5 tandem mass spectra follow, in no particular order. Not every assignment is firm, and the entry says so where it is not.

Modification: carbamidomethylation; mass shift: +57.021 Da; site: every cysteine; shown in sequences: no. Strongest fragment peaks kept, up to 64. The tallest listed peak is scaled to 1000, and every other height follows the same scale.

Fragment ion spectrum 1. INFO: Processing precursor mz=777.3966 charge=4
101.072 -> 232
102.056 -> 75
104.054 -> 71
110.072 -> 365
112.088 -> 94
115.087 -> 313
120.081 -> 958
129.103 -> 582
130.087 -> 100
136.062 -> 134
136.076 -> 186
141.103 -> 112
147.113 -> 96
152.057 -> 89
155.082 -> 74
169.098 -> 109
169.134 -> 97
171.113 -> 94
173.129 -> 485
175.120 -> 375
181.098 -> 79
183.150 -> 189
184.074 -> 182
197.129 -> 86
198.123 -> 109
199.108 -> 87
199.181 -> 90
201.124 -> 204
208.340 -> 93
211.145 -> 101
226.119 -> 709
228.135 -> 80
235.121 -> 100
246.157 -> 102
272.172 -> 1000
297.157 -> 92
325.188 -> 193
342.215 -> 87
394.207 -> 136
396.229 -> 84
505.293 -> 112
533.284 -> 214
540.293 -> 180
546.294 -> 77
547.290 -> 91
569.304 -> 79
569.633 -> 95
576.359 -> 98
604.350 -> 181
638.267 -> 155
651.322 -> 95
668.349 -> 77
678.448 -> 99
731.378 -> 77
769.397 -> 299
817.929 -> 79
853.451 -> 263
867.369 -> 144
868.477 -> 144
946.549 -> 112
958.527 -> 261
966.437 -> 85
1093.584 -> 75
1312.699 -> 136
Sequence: APQVHPTPHLPHPPQAPLPQVTQAQS[+79.9663]PR
Confidence in the match: firm, 99%
Explained intensity: 47%
Matched peaks:
101.072 -> 232 [immonium Q]
102.056 -> 75 [n/a]
104.054 -> 71 [n/a]
110.072 -> 365 [immonium H]
112.088 -> 94 [immonium R-NH3]
115.087 -> 313 [n/a]
120.081 -> 958 [n/a]
129.103 -> 582 [n/a]
130.087 -> 100 [n/a]
136.062 -> 134 [n/a]
136.076 -> 186 [n/a]
141.103 -> 112 [a2]
147.113 -> 96 [n/a]
152.057 -> 89 [n/a]
155.082 -> 74 [n/a]
169.098 -> 109 [b2]
169.134 -> 97 [n/a]
171.113 -> 94 [n/a]
173.129 -> 485 [n/a]
175.120 -> 375 [y1]
181.098 -> 79 [n/a]
183.150 -> 189 [n/a]
184.074 -> 182 [n/a]
197.129 -> 86 [n/a]
198.123 -> 109 [n/a]
199.108 -> 87 [n/a]
199.181 -> 90 [n/a]
201.124 -> 204 [n/a]
208.340 -> 93 [n/a]
211.145 -> 101 [n/a]
226.119 -> 709 [n/a]
228.135 -> 80 [n/a]
235.121 -> 100 [n/a]
246.157 -> 102 [n/a]
272.172 -> 1000 [y2]
297.157 -> 92 [b3]
325.188 -> 193 [int PQV]
342.215 -> 87 [n/a]
394.207 -> 136 [int PPQA]
396.229 -> 84 [b4]
505.293 -> 112 [a5]
533.284 -> 214 [b5]
540.293 -> 180 [y5-H3PO4]
546.294 -> 77 [n/a]
547.290 -> 91 [y10-H3PO4 2+]
569.304 -> 79 [b16 3+]
569.633 -> 95 [b16 3+ M+1]
576.359 -> 98 [n/a]
604.350 -> 181 [int PPQAPL]
638.267 -> 155 [y5]
651.322 -> 95 [n/a]
668.349 -> 77 [y6-H3PO4]
678.448 -> 99 [n/a]
731.378 -> 77 [b7]
769.397 -> 299 [y7-H3PO4]
817.929 -> 79 [b15 2+]
853.451 -> 263 [b16 2+]
867.369 -> 144 [y7]
868.477 -> 144 [y8-H3PO4]
946.549 -> 112 [n/a]
958.527 -> 261 [b18 2+]
966.437 -> 85 [y8]
1093.584 -> 75 [y10-H3PO4]
1312.699 -> 136 [b12]

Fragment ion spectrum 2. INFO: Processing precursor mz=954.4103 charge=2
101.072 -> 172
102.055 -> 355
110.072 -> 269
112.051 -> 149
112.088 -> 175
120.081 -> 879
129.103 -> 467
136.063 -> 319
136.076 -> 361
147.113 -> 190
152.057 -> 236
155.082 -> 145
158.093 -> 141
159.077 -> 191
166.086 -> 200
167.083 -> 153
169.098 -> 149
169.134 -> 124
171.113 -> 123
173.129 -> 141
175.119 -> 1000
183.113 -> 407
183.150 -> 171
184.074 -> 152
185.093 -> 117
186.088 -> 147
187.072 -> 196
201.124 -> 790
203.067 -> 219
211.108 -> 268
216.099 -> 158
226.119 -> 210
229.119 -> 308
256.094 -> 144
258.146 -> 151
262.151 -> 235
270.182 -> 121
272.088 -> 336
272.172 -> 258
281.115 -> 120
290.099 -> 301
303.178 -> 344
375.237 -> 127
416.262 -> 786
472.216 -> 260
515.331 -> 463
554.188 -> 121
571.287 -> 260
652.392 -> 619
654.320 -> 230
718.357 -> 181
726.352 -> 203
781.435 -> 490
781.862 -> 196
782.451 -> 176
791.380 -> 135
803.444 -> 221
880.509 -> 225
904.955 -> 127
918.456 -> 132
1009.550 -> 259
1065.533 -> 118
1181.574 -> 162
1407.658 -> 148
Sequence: SDSIAS[+79.9663]SDFDNGGSILSR
Confidence in the match: fair, 65%
Next best: SDSIASS[+79.9663]DFDNGGSILSR - speculative, 20%; none of these - speculative, 15%
Same sequence; the site is what is uncertain.
Matched peaks for the first candidate:
101.072 -> 172 [n/a]
102.055 -> 355 [n/a]
110.072 -> 269 [n/a]
112.051 -> 149 [n/a]
112.088 -> 175 [immonium R-NH3]
120.081 -> 879 [immonium F]
129.103 -> 467 [n/a]
136.063 -> 319 [n/a]
136.076 -> 361 [n/a]
147.113 -> 190 [n/a]
152.057 -> 236 [n/a]
155.082 -> 145 [n/a]
158.093 -> 141 [y1-NH3]
159.077 -> 191 [n/a]
166.086 -> 200 [n/a]
167.083 -> 153 [n/a]
169.098 -> 149 [n/a]
169.134 -> 124 [n/a]
171.113 -> 123 [n/a]
173.129 -> 141 [n/a]
175.119 -> 1000 [y1]
183.113 -> 407 [n/a]
183.150 -> 171 [n/a]
184.074 -> 152 [n/a]
185.093 -> 117 [n/a]
186.088 -> 147 [n/a]
187.072 -> 196 [n/a]
201.124 -> 790 [n/a]
203.067 -> 219 [b2]
211.108 -> 268 [n/a]
216.099 -> 158 [n/a]
226.119 -> 210 [n/a]
229.119 -> 308 [n/a]
256.094 -> 144 [n/a]
258.146 -> 151 [int GSI]
262.151 -> 235 [y2]
270.182 -> 121 [n/a]
272.088 -> 336 [b3-H2O]
272.172 -> 258 [n/a]
281.115 -> 120 [n/a]
290.099 -> 301 [b3]
303.178 -> 344 [n/a]
375.237 -> 127 [y3]
416.262 -> 786 [n/a]
472.216 -> 260 [n/a]
515.331 -> 463 [n/a]
554.188 -> 121 [n/a]
571.287 -> 260 [n/a]
652.392 -> 619 [n/a]
654.320 -> 230 [n/a]
718.357 -> 181 [n/a]
726.352 -> 203 [n/a]
781.435 -> 490 [n/a]
781.862 -> 196 [n/a]
782.451 -> 176 [n/a]
791.380 -> 135 [n/a]
803.444 -> 221 [y8]
880.509 -> 225 [n/a]
904.955 -> 127 [n/a]
918.456 -> 132 [y9]
1009.550 -> 259 [n/a]
1065.533 -> 118 [y10]
1181.574 -> 162 [n/a]
1407.658 -> 148 [y14-H3PO4]
Likely interfering peptide: EVEGS[+79.9663]GSGDEVEHVLQR, charge 2, m/z 953.91; its peaks: b2 229.119, y2 303.178, y3 416.262, y4 515.331, y5 652.392, y6 781.435, y8 1009.550

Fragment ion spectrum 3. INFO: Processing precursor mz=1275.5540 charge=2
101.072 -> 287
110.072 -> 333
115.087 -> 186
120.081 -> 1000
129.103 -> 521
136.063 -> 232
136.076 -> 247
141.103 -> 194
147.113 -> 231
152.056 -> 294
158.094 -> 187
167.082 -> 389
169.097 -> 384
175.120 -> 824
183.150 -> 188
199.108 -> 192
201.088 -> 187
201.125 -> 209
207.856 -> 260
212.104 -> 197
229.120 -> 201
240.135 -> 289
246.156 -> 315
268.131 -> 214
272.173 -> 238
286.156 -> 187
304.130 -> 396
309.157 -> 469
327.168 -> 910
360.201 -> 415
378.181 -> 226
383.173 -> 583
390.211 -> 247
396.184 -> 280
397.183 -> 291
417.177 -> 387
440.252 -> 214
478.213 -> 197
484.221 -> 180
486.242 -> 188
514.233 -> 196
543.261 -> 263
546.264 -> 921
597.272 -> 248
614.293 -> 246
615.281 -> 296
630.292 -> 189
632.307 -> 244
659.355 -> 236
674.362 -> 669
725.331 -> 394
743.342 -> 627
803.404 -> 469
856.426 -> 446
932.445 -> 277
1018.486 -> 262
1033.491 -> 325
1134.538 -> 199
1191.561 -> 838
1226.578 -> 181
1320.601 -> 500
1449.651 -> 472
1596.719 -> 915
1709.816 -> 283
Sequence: [+42.0106]-ASFS[+79.9663]PTQIFEEGTTEEKGENAR
Confidence in the match: good, 95%
Explained intensity: 60%
Matched peaks:
101.072 -> 287 [immonium Q]
110.072 -> 333 [n/a]
115.087 -> 186 [n/a]
120.081 -> 1000 [immonium F]
129.103 -> 521 [n/a]
136.063 -> 232 [n/a]
136.076 -> 247 [n/a]
141.103 -> 194 [n/a]
147.113 -> 231 [n/a]
152.056 -> 294 [n/a]
158.094 -> 187 [y1-NH3]
167.082 -> 389 [n/a]
169.097 -> 384 [n/a]
175.120 -> 824 [y1]
183.150 -> 188 [n/a]
199.108 -> 192 [int PT]
201.088 -> 187 [b2]
201.125 -> 209 [n/a]
207.856 -> 260 [n/a]
212.104 -> 197 [n/a]
229.120 -> 201 [n/a]
240.135 -> 289 [n/a]
246.156 -> 315 [y2]
268.131 -> 214 [n/a]
272.173 -> 238 [n/a]
286.156 -> 187 [n/a]
304.130 -> 396 [n/a]
309.157 -> 469 [int PTQ-H2O]
327.168 -> 910 [int PTQ]
360.201 -> 415 [y3]
378.181 -> 226 [n/a]
383.173 -> 583 [n/a]
390.211 -> 247 [n/a]
396.184 -> 280 [n/a]
397.183 -> 291 [n/a]
417.177 -> 387 [b4-H3PO4]
440.252 -> 214 [int PTQI]
478.213 -> 197 [n/a]
484.221 -> 180 [n/a]
486.242 -> 188 [n/a]
514.233 -> 196 [b5-H3PO4]
543.261 -> 263 [n/a]
546.264 -> 921 [y5]
597.272 -> 248 [n/a]
614.293 -> 246 [n/a]
615.281 -> 296 [b6-H3PO4]
630.292 -> 189 [n/a]
632.307 -> 244 [n/a]
659.355 -> 236 [n/a]
674.362 -> 669 [y6]
725.331 -> 394 [y13 2+]
743.342 -> 627 [b7-H3PO4]
803.404 -> 469 [y7]
856.426 -> 446 [b8-H3PO4]
932.445 -> 277 [y8]
1018.486 -> 262 [y18 2+]
1033.491 -> 325 [y9]
1134.538 -> 199 [y10]
1191.561 -> 838 [y11]
1226.578 -> 181 [precursor-H3PO4 2+]
1320.601 -> 500 [y12]
1449.651 -> 472 [y13]
1596.719 -> 915 [y14]
1709.816 -> 283 [y15]

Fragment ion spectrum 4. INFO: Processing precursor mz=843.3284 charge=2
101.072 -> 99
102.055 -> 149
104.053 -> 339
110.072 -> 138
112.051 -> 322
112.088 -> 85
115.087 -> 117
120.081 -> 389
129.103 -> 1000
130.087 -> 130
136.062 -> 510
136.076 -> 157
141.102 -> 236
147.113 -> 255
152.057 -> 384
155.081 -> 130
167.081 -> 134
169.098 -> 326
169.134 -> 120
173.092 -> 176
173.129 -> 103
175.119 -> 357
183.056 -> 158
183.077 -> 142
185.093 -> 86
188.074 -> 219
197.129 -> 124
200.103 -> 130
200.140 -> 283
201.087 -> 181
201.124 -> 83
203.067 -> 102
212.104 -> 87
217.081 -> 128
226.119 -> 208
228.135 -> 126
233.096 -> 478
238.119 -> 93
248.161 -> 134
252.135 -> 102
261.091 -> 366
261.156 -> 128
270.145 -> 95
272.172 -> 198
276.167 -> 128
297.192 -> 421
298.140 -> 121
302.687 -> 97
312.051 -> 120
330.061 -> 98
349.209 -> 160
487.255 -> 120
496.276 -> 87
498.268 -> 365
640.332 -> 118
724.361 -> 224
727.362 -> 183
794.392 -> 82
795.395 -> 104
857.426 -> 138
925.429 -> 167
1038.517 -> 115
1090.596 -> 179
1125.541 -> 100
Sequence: MESDSLS[+79.9663]ESGSFTTK
Confidence in the match: good, 85%
Next best: none of these - speculative, 15%
Explained intensity: 34%
Matched peaks:
101.072 -> 99 [n/a]
102.055 -> 149 [immonium E]
104.053 -> 339 [immonium M]
110.072 -> 138 [n/a]
112.051 -> 322 [n/a]
112.088 -> 85 [n/a]
115.087 -> 117 [n/a]
120.081 -> 389 [immonium F]
129.103 -> 1000 [y1-H2O]
130.087 -> 130 [y1-NH3]
136.062 -> 510 [n/a]
136.076 -> 157 [n/a]
141.102 -> 236 [n/a]
147.113 -> 255 [y1]
152.057 -> 384 [n/a]
155.081 -> 130 [n/a]
167.081 -> 134 [n/a]
169.098 -> 326 [n/a]
169.134 -> 120 [n/a]
173.092 -> 176 [n/a]
173.129 -> 103 [n/a]
175.119 -> 357 [n/a]
183.056 -> 158 [n/a]
183.077 -> 142 [n/a]
185.093 -> 86 [n/a]
188.074 -> 219 [n/a]
197.129 -> 124 [n/a]
200.103 -> 130 [n/a]
200.140 -> 283 [n/a]
201.087 -> 181 [n/a]
201.124 -> 83 [n/a]
203.067 -> 102 [n/a]
212.104 -> 87 [n/a]
217.081 -> 128 [n/a]
226.119 -> 208 [n/a]
228.135 -> 126 [n/a]
233.096 -> 478 [a2]
238.119 -> 93 [n/a]
248.161 -> 134 [y2]
252.135 -> 102 [n/a]
261.091 -> 366 [b2]
261.156 -> 128 [n/a]
270.145 -> 95 [n/a]
272.172 -> 198 [n/a]
276.167 -> 128 [n/a]
297.192 -> 421 [n/a]
298.140 -> 121 [n/a]
302.687 -> 97 [n/a]
312.051 -> 120 [n/a]
330.061 -> 98 [n/a]
349.209 -> 160 [y3]
487.255 -> 120 [n/a]
496.276 -> 87 [y4]
498.268 -> 365 [n/a]
640.332 -> 118 [y6]
724.361 -> 224 [n/a]
727.362 -> 183 [y7]
794.392 -> 82 [n/a]
795.395 -> 104 [n/a]
857.426 -> 138 [n/a]
925.429 -> 167 [y9-H3PO4]
1038.517 -> 115 [y10-H3PO4]
1090.596 -> 179 [n/a]
1125.541 -> 100 [y11-H3PO4]

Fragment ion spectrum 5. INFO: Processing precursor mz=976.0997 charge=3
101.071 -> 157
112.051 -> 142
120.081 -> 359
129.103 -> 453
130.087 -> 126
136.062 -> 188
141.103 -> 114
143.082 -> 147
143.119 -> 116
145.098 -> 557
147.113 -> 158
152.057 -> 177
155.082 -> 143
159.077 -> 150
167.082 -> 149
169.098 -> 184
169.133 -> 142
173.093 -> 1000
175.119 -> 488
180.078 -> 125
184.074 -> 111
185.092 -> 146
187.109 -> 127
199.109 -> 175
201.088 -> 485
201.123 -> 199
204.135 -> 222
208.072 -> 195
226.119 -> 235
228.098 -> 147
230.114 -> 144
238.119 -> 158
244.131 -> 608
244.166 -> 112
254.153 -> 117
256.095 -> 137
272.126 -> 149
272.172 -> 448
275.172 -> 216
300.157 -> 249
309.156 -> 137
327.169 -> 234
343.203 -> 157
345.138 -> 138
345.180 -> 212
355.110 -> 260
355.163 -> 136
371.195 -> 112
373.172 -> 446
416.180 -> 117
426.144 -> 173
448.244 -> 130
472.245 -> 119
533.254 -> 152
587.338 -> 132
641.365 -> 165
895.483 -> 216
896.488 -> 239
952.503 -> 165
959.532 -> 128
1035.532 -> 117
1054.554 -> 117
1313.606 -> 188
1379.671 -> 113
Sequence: TAAEVADSAALLDEGTPEDRVS[+79.9663]DEEAGK
Confidence in the match: fair, 65%
Next best: TAAEVADSAALLDEGT[+79.9663]PEDRVSDEEAGK - speculative, 25%
Same sequence; the site is what is uncertain.
Matched peaks for the first candidate:
101.071 -> 157 [n/a]
112.051 -> 142 [n/a]
120.081 -> 359 [n/a]
129.103 -> 453 [y1-H2O]
130.087 -> 126 [y1-NH3]
136.062 -> 188 [n/a]
141.103 -> 114 [n/a]
143.082 -> 147 [n/a]
143.119 -> 116 [n/a]
145.098 -> 557 [a2]
147.113 -> 158 [y1]
152.057 -> 177 [n/a]
155.082 -> 143 [b2-H2O]
159.077 -> 150 [n/a]
167.082 -> 149 [n/a]
169.098 -> 184 [n/a]
169.133 -> 142 [n/a]
173.093 -> 1000 [b2]
175.119 -> 488 [n/a]
180.078 -> 125 [n/a]
184.074 -> 111 [n/a]
185.092 -> 146 [n/a]
187.109 -> 127 [y2-NH3]
199.109 -> 175 [n/a]
201.088 -> 485 [n/a]
201.123 -> 199 [n/a]
204.135 -> 222 [y2]
208.072 -> 195 [n/a]
226.119 -> 235 [b3-H2O]
228.098 -> 147 [n/a]
230.114 -> 144 [int SAA]
238.119 -> 158 [n/a]
244.131 -> 608 [b3]
244.166 -> 112 [n/a]
254.153 -> 117 [n/a]
256.095 -> 137 [n/a]
272.126 -> 149 [int AAE]
272.172 -> 448 [n/a]
275.172 -> 216 [y3]
300.157 -> 249 [int AEV]
309.156 -> 137 [n/a]
327.169 -> 234 [n/a]
343.203 -> 157 [n/a]
345.138 -> 138 [n/a]
345.180 -> 212 [a4]
355.110 -> 260 [n/a]
355.163 -> 136 [b4-H2O]
371.195 -> 112 [int AAEV]
373.172 -> 446 [b4]
416.180 -> 117 [n/a]
426.144 -> 173 [n/a]
448.244 -> 130 [n/a]
472.245 -> 119 [b5]
533.254 -> 152 [y5]
587.338 -> 132 [n/a]
641.365 -> 165 [n/a]
895.483 -> 216 [n/a]
896.488 -> 239 [n/a]
952.503 -> 165 [n/a]
959.532 -> 128 [n/a]
1035.532 -> 117 [n/a]
1054.554 -> 117 [n/a]
1313.606 -> 188 [y12-H3PO4]
1379.671 -> 113 [n/a]

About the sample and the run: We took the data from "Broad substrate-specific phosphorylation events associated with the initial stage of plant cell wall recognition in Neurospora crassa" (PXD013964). The material is from Neurospora crassa. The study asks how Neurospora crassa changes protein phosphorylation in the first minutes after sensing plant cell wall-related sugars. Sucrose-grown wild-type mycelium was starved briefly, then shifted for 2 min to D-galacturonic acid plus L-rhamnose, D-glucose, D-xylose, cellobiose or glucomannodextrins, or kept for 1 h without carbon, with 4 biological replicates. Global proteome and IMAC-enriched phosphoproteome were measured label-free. Enzyme used for proteolysis: trypsin. Mass spectrometer used: Q Exactive.